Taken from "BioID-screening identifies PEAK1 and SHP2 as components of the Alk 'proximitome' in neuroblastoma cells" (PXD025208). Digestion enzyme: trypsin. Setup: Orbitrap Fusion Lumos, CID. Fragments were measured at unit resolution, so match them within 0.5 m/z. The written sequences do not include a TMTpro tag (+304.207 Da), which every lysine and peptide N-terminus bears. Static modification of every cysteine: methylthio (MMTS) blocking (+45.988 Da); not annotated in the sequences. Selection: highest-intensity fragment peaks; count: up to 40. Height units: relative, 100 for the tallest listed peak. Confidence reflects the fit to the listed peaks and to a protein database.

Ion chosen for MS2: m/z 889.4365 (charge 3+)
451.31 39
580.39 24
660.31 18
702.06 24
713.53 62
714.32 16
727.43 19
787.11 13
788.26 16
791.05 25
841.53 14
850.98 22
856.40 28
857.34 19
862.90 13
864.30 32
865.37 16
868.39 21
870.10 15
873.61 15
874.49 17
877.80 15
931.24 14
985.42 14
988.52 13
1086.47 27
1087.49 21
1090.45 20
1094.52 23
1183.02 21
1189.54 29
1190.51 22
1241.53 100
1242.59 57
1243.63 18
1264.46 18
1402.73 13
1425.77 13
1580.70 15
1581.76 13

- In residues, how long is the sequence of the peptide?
  17 residues long.

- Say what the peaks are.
  y(1) 451.31; y(2) 580.39; y(9)^2 713.53; y(3) 727.43; y(10)^2 787.11; b(11)^2 791.05; b(12)^2 841.53; y(4) 856.40; y(4) 13C 857.34; y(5) 985.42; y(6) 1086.47; y(6) 13C 1087.49; b(7) 1094.52; b(8) 1241.53; b(8) 13C 1242.59; y(9) 1425.77; b(11) 1580.70; b(11) 13C 1581.76

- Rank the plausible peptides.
  #1 LTDSEDEFPEITEEM[Oxidation]EK (confidence 99%)

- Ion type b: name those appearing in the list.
  b7, b8, b11 and b12.

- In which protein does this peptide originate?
  Sentrin-specific protease 1 (SENP1, Q9P0U3), residues 413 to 429.